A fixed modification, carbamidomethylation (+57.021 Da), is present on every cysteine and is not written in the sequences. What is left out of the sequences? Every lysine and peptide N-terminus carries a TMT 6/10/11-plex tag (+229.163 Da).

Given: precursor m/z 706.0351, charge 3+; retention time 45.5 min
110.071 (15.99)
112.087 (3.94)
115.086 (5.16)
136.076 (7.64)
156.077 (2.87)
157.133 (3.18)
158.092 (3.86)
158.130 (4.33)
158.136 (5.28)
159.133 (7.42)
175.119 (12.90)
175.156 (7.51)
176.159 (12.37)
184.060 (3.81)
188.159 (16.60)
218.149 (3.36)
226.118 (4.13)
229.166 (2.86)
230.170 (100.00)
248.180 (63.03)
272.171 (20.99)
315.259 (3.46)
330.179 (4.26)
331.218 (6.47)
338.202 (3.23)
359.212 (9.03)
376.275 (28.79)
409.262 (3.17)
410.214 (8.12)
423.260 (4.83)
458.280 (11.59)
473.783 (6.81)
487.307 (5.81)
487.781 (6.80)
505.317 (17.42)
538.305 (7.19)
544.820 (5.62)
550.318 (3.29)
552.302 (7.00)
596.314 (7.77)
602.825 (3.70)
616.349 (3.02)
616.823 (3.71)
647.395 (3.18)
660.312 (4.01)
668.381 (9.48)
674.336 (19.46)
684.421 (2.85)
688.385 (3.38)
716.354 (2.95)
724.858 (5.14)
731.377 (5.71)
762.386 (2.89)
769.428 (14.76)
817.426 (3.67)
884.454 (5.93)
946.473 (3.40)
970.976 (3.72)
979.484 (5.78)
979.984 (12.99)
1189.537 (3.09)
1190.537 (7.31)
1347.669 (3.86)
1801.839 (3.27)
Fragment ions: 376.275 -> y1 +K | 505.317 -> y2 +E | 668.381 -> y3 +Y | 769.428 -> y4 +T | 884.454 -> y5 +D | 359.212 -> b1 +E | 423.260 -> b3^2 +KE | 487.781 -> b4^2 +E | 552.302 -> b5^2 +E | 616.823 -> b6^2 +E | 1347.669 -> b7 +D | 674.336 -> b7^2 | 724.858 -> b8^2 +T | 487.307 -> y2-H2O | 331.218 -> a1 | 616.349 -> int(KEE) | 136.076 -> imm Y | 230.170 -> cleaved tag
Top hit: EKEEEEDTYEK
Confidence in the match: 0.99
Precursor error: +0.3 ppm
Share of listed intensity explained: 44%
From protein: 17S U2 SnRNP complex component HTATSF1 (HTATSF1, O43719)
Protein positions: 626-636
Organism: Homo sapiens
Measured neutral mass: 2115.083 Da
Specificity: one end was not made by the enzyme

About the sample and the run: Species of origin: Homo sapiens. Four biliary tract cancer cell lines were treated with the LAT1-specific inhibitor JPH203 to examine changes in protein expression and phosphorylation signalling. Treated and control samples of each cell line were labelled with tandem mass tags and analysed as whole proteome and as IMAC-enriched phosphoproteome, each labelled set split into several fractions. Conditions of this sample: strain: KKU-213; material: biliary tract cancer cells; extract: IMAC phosphopeptide enrichment. Protein cleavage by trypsin. Mass spectrometer used: Q Exactive.